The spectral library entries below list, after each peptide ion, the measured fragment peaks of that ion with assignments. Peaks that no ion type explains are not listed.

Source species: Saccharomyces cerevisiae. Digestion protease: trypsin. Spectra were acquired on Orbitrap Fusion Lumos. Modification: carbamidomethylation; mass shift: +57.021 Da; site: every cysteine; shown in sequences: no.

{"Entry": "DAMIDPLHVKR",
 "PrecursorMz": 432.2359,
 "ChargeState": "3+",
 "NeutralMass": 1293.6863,
 "mz": [110.071, 159.076, 175.119, 187.071, 270.174, 375.242, 402.281, 489.300, 539.341, 554.820, 652.426, 749.479, 864.507],
 "intensity": [181, 472, 512, 145, 184, 1000, 149, 190, 352, 113, 108, 648, 183],
 "annotation": ["H immonium", "a(2)", "y(1)", "b(2)", "y(4)²⁺", "y(6)²⁺", "y(3)", "y(8)²⁺", "y(4)", "y(9)²⁺", "y(5)", "y(6)", "y(7)"]}
Reliability: confident, 99%

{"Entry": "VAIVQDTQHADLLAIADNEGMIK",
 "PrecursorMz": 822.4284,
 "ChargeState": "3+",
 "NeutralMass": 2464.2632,
 "mz": [129.102, 130.086, 143.118, 147.113, 171.113, 185.165, 213.159, 216.098, 228.134, 244.093, 260.196, 284.196, 448.259, 589.793, 646.336, 691.344, 806.368, 877.408, 990.492, 1033.005, 1033.494, 1042.015, 1061.529, 1091.548, 1148.093, 1174.616, 1178.576, 1183.601, 1291.666, 1404.744, 1475.781],
 "intensity": [216, 99, 121, 258, 269, 177, 91, 212, 98, 114, 123, 259, 123, 353, 231, 254, 364, 1000, 584, 97, 184, 135, 592, 311, 112, 187, 253, 201, 283, 117, 129],
 "annotation": ["y(1)-H2O", "y(1)-NH3", "a(2)", "y(1)", "b(2)", "int(IV-CO)", "int(IV)", "int(QD-CO)", "int(VQ)", "int(QD)", "y(2)", "b(3)", "y(4)", "b(11)²⁺", "b(12)²⁺", "y(6)", "y(7)", "y(8)", "y(9)", "y(19)-H2O²⁺", "y(19)-NH3²⁺", "y(19)²⁺", "y(10)", "y(20)²⁺", "y(21)²⁺", "y(11)", "b(11)", "y(22)²⁺", "b(12)", "b(13)", "b(14)"]}
Reliability: confident, 99%